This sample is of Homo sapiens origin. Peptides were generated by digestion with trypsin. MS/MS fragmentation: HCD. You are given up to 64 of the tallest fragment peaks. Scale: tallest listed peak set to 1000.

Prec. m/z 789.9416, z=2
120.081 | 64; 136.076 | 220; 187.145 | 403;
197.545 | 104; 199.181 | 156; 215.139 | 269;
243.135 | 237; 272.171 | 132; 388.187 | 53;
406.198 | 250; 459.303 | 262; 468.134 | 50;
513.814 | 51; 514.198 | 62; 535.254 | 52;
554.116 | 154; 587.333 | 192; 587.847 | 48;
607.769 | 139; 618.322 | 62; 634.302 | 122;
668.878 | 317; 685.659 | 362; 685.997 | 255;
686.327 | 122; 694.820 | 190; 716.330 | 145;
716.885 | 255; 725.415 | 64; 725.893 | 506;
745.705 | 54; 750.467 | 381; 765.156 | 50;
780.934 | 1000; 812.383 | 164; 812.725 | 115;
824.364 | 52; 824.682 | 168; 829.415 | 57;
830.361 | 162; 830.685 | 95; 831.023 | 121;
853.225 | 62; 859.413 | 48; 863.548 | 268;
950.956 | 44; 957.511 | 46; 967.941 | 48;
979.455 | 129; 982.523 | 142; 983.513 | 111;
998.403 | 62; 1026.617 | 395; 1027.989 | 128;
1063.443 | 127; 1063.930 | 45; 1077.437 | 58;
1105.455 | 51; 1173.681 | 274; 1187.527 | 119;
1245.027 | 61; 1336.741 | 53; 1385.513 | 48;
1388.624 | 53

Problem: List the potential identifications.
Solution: ELYFYIYKGVRK (almost certain, 99%)

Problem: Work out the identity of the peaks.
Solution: imm. F 120.081; imm. Y 136.076; a2+ 215.139; b2+ 243.135; b3-H2O+ 388.187; b3+ 406.198; y4+ 459.303; y8++ 513.814; b4-H2O+ 535.254; y9++ 587.333; y10++ 668.878; b5+ 716.330; b11++ 716.885; y11++ 725.415; y6+ 750.467; precursor-H2O++ 780.934; b6+ 829.415; y7+ 863.548; y8+ 1026.617; y9+ 1173.681; y10+ 1336.741

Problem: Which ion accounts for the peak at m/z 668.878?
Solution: m/z 668.878 is identified as y10++, representing the last 10 residues (YFYIYKGVRK), charge 2+.

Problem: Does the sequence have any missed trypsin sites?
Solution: The sequence shows 2: after K8 and R11.